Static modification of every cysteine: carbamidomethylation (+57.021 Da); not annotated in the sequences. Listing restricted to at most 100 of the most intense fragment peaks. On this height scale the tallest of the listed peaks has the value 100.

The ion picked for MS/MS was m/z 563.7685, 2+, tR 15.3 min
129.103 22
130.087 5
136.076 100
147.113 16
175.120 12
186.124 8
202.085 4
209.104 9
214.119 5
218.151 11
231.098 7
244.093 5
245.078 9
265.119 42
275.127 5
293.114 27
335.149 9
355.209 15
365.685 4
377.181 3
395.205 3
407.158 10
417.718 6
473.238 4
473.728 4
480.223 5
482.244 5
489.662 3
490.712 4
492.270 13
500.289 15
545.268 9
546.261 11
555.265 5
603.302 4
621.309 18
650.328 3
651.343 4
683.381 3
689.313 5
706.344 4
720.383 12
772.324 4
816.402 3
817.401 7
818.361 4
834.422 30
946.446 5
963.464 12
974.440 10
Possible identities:
1. YENVEHHAK - 99%
Chemical formula: C49H71N15O16
Error: +1.9 ppm
Intensity explained: 78%
Cleavages seen: 8 of 8
Neutral mass: 1125.522 Da
Annotated peaks: 129.103 y1-H2O, 130.087 y1-NH3, 136.076 imm(Y), 147.113 y1, 186.124 internal NV-CO, 209.104 internal HA, 214.119 internal NV, 218.151 y2, 244.093 internal EN, 265.119 a2, 275.127 internal HH, 293.114 b2, 355.209 y3, 407.158 b3, 417.718 y7++, 473.238 y8-H2O++, 473.728 y8-NH3++, 480.223 internal NVEH, 482.244 y8++, 490.712 b8++, 492.270 y4, 555.265 precursor-NH3++, 603.302 y5-H2O, 621.309 y5, 720.383 y6, 772.324 b6, 816.402 y7-H2O, 817.401 y7-NH3, 834.422 y7, 946.446 y8-NH3, 963.464 y8

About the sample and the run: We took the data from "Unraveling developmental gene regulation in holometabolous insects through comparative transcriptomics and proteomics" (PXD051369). Material from Bombyx mori was analysed. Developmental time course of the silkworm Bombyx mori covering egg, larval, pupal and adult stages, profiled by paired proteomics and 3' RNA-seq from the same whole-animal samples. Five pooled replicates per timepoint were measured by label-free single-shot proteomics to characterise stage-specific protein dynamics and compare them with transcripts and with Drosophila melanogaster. Recorded for this sample: material: whole animal; time: pupa, day 3 post-pupation; stage: pupa. Proteins were subjected to digestion with trypsin. Fragment spectra were generated by HCD and measured on Orbitrap Exploris 480.